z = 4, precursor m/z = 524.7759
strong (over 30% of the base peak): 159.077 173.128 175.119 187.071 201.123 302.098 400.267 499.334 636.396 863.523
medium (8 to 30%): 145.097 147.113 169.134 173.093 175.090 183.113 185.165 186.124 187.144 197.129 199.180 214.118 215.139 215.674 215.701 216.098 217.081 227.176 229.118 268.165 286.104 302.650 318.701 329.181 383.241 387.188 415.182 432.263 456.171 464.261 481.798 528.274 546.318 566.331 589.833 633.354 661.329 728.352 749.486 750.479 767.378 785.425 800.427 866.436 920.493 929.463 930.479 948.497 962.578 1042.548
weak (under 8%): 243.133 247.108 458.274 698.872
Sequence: DADIITAMSSEVNIHVPKR
Certainty: 99%
Mods: none | Elemental formula: C89H150N26O30S | Calculated mass: 2095.0732 Da | Precursor error: +0.6 ppm | Bonds covered: 15 of 18 | Protein: Adenylyl cyclase-associated protein (EmuJ_000897100, A0A068YG57) | Stretches of unproven order: D1-A2, T6-A7, P17-K18
Matched peaks:
| m/z | ion |
|---|---|
| 145.097 | internal-TA-28 |
| 159.077 | a2 |
| 169.134 | internal-VP-28 |
| 173.093 | internal-TA |
| 175.119 | y1 |
| 186.124 | internal-VN-28 |
| 187.071 | b2 |
| 187.144 | internal-IT-28 |
| 197.129 | internal-VP |
| 199.180 | internal-II-28 |
| 201.123 | internal-DI-28 |
| 214.118 | internal-VN |
| 215.139 | internal-IT |
| 217.081 | internal-SE |
| 227.176 | internal-II |
| 229.118 | internal-DI |
| 302.098 | b3 |
| 318.701 | y5^2 |
| 383.241 | y3-17 |
| 387.188 | a4 |
| 400.267 | y3 |
| 415.182 | b4 |
| 432.263 | y7^2 |
| 464.261 | internal-VNIH |
| 481.798 | y8^2 |
| 499.334 | y4 |
| 528.274 | b5 |
| 546.318 | y9^2 |
| 589.833 | y10^2 |
| 633.354 | y11^2 |
| 636.396 | y5 |
| 698.872 | y12^2 |
| 749.486 | y6 |
| 863.523 | y7 |
| 962.578 | y8 |

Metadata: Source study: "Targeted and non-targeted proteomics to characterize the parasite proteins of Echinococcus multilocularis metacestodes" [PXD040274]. The sample under study is from Echinococcus multilocularis. Proteins were cut into peptides with trypsin. Precursor fragmentation: HCD.